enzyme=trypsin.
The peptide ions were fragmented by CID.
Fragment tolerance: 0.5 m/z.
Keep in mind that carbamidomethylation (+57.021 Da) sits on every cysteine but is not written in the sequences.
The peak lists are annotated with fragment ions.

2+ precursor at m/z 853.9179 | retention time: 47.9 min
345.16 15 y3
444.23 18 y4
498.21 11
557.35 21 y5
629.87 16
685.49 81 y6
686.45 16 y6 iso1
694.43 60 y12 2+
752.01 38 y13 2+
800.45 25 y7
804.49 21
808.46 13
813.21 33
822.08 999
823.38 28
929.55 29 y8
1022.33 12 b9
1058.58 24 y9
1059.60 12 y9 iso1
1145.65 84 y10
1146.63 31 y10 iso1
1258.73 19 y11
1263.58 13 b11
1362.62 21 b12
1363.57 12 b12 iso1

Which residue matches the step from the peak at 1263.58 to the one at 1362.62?
The residue matching the gap of 99.04 is valine (V), residue mass 99.07.

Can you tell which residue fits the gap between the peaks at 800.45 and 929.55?
The gap comes to 129.10. The residue that fits is glutamate (E), residue mass 129.04.

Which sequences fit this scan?
GM[+15.9949]DELSEEDKLVVAR (0.99)

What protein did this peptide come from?
ATP synthase subunit beta (atpD, P0ABB6), residues 379 to 393.

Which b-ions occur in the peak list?
b9, b11 and b12.

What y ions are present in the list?
y3, y4, y5, y6, y7, y8, y9, y10, y11, y12 and y13.

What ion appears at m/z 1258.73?
m/z 1258.73 is assigned as y11, that is, the last 11 residues (LSEEDKLVVAR), charge 1+.